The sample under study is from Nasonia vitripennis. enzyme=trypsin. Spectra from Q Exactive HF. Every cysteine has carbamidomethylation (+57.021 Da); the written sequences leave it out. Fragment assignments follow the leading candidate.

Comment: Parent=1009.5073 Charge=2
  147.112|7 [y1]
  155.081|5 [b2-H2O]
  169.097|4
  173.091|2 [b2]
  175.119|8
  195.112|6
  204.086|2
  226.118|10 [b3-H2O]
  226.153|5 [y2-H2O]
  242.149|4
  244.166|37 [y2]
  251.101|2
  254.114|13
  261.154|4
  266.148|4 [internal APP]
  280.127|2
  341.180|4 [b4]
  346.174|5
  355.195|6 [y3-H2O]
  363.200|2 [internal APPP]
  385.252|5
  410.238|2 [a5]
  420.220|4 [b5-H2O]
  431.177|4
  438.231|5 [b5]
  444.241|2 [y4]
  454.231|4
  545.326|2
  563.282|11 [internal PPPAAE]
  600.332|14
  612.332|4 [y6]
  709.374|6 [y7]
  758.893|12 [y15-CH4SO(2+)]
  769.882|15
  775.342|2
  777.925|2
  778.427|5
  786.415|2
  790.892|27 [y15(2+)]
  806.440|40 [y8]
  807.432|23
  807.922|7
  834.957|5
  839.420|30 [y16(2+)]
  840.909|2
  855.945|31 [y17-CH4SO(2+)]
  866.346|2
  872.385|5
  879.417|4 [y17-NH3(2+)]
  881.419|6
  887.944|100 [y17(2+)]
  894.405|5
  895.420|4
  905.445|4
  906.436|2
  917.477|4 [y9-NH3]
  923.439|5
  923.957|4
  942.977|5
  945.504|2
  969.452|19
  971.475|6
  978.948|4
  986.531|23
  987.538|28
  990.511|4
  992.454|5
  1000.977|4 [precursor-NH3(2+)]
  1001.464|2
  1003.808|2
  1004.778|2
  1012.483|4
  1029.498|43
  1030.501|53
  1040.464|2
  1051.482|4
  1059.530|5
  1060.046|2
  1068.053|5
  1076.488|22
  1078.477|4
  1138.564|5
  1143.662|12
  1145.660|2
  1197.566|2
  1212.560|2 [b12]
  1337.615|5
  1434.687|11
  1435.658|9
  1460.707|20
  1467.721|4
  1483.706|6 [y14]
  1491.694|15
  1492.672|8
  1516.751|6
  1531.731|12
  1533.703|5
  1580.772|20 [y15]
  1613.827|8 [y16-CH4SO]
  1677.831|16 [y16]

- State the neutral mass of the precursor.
  Using (m/z − 1.00728) × 2, the mass is 2017.000 Da.

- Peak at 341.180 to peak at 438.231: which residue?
  The residue matching the gap of 97.051 is proline (P), residue mass 97.053.

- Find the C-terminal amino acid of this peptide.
  Residue: lysine (K).

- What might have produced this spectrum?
  ATAPPPPTM[+15.9949]GFQPPPAAEPK
Est. probability: 98%

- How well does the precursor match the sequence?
  Compared with the calculated m/z (1009.5062), the error amounts to +1.1 ppm.

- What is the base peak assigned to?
  For m/z 887.944, the assignment is y17(2+): the last 17 residues (PPPPTMGFQPPPAAEPK), charge 2+.

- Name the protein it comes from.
  Mitochondrial import receptor subunit TOM40 homolog 1 (100124015, A0A7M7LJZ7), residues 7 to 26.

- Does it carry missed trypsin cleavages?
  None were missed.